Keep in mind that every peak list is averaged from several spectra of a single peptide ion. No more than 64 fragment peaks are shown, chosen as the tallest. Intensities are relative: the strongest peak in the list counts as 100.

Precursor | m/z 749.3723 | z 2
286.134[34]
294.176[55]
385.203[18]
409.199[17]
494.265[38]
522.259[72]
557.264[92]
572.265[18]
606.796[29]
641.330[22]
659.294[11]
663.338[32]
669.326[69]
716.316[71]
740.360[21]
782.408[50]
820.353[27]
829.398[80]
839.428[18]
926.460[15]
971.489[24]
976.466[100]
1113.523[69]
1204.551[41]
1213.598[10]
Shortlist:
#1 GDIVHFLGSYDFK 99%
PTMs: none
Theoretical neutral mass: 1496.7300 Da
Explained intensity: 94%
Bonds covered: 10 of 12
Assignments:
286.134[34] b3+
294.176[55] y2+
385.203[18] b4+
409.199[17] y3+
494.265[38] a5+
522.259[72] b5+
557.264[92] y9++
572.265[18] y4+
606.796[29] y10++
641.330[22] a6+
659.294[11] y5+
663.338[32] y11++
669.326[69] b6+
716.316[71] y6+
740.360[21] precursor-H2O++
782.408[50] b7+
820.353[27] unassigned
829.398[80] y7+
839.428[18] b8+
926.460[15] b9+
971.489[24] unassigned
976.466[100] y8+
1113.523[69] y9+
1204.551[41] b11+
1213.598[10] unassigned

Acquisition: Organism(s): Zea mays. Fragmentation = CID.